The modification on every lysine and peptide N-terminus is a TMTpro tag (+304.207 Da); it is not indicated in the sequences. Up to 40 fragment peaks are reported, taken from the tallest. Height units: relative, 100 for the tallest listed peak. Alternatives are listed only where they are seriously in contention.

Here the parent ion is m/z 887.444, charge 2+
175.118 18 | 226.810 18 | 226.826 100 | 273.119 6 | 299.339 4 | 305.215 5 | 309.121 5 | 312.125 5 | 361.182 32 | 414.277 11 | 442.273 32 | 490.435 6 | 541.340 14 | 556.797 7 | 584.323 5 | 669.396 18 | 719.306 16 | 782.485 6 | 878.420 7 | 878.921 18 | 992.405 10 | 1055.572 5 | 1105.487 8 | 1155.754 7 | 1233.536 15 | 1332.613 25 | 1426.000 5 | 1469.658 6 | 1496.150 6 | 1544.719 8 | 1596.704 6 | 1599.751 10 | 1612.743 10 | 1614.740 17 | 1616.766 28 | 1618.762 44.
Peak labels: y(3) at 361.182 | b(1) at 442.273 | y(12) at 1332.613 | b(3) at 669.396 | y(1) at 175.118 | parent-NH3 2+ at 878.921 | y(6) at 719.306 | y(11) at 1233.536 | b(2) at 541.340 | a(1) at 414.277 | y(9) at 992.405 | b(12) at 1599.751 | y(10) at 1105.487 | b(8) 2+ at 556.797 | b(4) at 782.485 | y(2)-NH3 at 273.119 | tag ion at 305.215 | b(7) at 1055.572
Hits:
1. HVQLSGEGWDADR (confidence 0.99)
Formula: C70[13C]7H117N21[15N]2O25
Calculated mass: 1772.8767 Da
Share of listed intensity explained: 47%
Cleavages seen: 8 of 12
Order not shown by the fragments: S5-E7, W9-D10, A11-D12

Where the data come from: The protease used was trypsin. Acquisition instrument: Orbitrap Fusion Lumos.